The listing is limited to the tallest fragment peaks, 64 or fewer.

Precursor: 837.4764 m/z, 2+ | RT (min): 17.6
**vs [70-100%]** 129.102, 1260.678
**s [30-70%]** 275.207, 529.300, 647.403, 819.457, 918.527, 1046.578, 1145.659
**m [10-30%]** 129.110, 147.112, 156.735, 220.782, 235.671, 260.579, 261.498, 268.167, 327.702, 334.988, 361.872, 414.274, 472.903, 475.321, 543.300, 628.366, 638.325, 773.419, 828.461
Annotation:
mz,ion
147.112,y1
275.207,y2
475.321,y4
647.403,y6
819.457,y8
918.527,y9
1046.578,y10
1145.659,y11
1260.678,y12
414.274,b4
529.300,b5
628.366,b6
129.102,y1-18
268.167,b3-18
828.461,prec-18(2+)
Candidate sequences:
- ATLKDVQVGDTATVKK 99%
Mods: none
Elemental formula: C72H128N20O25
Theoretical neutral mass: 1672.9359 Da
Error: +1.4 ppm
Backbone bonds with an ion: 9 of 15
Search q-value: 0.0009
From protein: FeoA domain protein (HMP0721_1235, E6MGV2)
Residues: 2-17
Species: Pseudoramibacter alactolyticus

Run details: The study's record names Anaerostipes caccae and Pseudoramibacter alactolyticus. Sample details: material: cells; time: mid-exponential phase. Enzyme: trypsin. Acquisition: HCD on Q Exactive.